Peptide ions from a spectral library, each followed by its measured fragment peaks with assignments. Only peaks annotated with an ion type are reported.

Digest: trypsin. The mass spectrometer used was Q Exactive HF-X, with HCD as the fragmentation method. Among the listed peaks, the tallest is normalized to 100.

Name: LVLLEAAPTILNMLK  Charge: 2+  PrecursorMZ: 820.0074
147.114 = 3 <y1+>
185.167 = 31 <a2+>
199.183 = 17 <int. LL-CO>
213.163 = 86 <b2+>
215.142 = 3 <int. TI>
227.178 = 20 <int. LL>
243.137 = 11 <int. LE>
260.200 = 3 <y2+>
272.128 = 4 <int. EAA>
312.196 = 3 <int. PTI>
314.175 = 11 <int. LEA>
326.248 = 66 <b3+>
356.222 = 15 <int. LLE>
385.210 = 9 <int. LEAA>
391.242 = 3 <y3+>
411.337 = 7 <a4+>
425.284 = 3 <int. PTIL>
439.333 = 7 <b4+>
455.294 = 9 <int. VLLE>
465.284 = 4 <y8++>
505.285 = 12 <y4+>
539.327 = 5 <int. PTILN>
568.379 = 5 <b5+>
618.372 = 11 <y5+>
639.417 = 7 <b6+>
670.366 = 5 <int. PTILNM>
710.451 = 5 <b7+>
731.455 = 4 <y6+>
912.538 = 4 <y8-NH3+>
929.560 = 100 <y8+>
1000.598 = 39 <y9+>
1071.636 = 48 <y10+>
1182.669 = 6 <y11-H2O+>
1183.658 = 3 <y11-NH3+>
1200.681 = 44 <y11+>
1313.765 = 22 <y12+>
1426.851 = 9 <y13+>
Est. probability: 99%

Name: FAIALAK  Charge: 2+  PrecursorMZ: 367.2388
120.083 = 100 <imm(F)>
129.104 = 7 <y1-H2O+>
130.088 = 4 <y1-NH3+>
147.115 = 8 <y1+>
157.136 = 4 <int. AI-CO>
185.131 = 9 <int. AI>
191.120 = 33 <a2+>
200.142 = 3 <y2-H2O+>
201.126 = 7 <y2-NH3+>
218.153 = 16 <y2+>
219.116 = 17 <b2+>
256.169 = 10 <int. AIA>
258.185 = 1 <y5++>
298.216 = 7 <int. IAL>
331.238 = 10 <y3+>
332.200 = 2 <b3+>
369.254 = 5 <int. AIAL>
402.276 = 19 <y4+>
515.362 = 33 <y5+>
586.400 = 25 <y6+>
Est. probability: 99%

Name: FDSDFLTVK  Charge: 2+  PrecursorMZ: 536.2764
120.083 = 100 <imm(F)>
129.104 = 26 <y1-H2O+>
130.089 = 3 <y1-NH3+>
147.115 = 6 <y1+>
235.111 = 15 <a2+>
246.185 = 3 <y2+>
263.105 = 10 <b2+>
347.233 = 7 <y3+>
350.138 = 3 <b3+>
460.319 = 2 <y4+>
465.167 = 2 <b4+>
607.390 = 5 <y5+>
722.416 = 2 <y6+>
809.451 = 14 <y7+>
906.468 = 3 <y8-H2O+>
924.478 = 10 <y8+>
Est. probability: 99%